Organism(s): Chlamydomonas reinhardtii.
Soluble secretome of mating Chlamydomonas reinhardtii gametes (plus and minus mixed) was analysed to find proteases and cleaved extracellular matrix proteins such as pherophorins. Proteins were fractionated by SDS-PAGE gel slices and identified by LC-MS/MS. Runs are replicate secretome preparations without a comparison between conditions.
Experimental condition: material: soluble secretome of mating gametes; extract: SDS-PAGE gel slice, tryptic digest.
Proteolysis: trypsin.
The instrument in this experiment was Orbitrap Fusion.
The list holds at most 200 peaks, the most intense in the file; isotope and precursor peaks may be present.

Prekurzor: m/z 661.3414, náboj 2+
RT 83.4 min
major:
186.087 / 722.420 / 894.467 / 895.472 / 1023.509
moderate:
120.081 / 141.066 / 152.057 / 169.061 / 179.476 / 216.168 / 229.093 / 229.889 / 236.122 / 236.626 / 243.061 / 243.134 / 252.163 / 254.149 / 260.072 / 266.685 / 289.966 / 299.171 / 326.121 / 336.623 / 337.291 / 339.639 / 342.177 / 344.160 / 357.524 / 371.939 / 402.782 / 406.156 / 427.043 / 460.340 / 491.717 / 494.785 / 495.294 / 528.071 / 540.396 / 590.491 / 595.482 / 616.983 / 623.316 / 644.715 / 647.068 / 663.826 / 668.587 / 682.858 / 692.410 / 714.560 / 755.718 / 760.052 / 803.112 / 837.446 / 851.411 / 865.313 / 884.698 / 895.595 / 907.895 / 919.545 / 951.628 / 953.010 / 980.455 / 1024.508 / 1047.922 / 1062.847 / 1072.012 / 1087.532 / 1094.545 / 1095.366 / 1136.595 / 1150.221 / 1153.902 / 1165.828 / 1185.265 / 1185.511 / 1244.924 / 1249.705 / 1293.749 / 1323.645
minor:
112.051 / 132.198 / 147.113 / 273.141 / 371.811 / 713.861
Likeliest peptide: ANLEGDYSALIR, probability 0.90
PTMs: none; Precursor mass error: +0.7 ppm; Share of listed intensity explained: 31%; Backbone bonds with an ion: 5 of 11; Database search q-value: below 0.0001; Species: Chlamydomonas reinhardtii; Measured neutral mass: 1320.668 Da
Peak annotations:
y8 894.467
y6 722.420
b2 186.087
y9 1023.509
y8 M+1 895.472
y10 1136.595
b2-NH3 169.061
b3 299.171
y7 837.446
y9 M+1 1024.508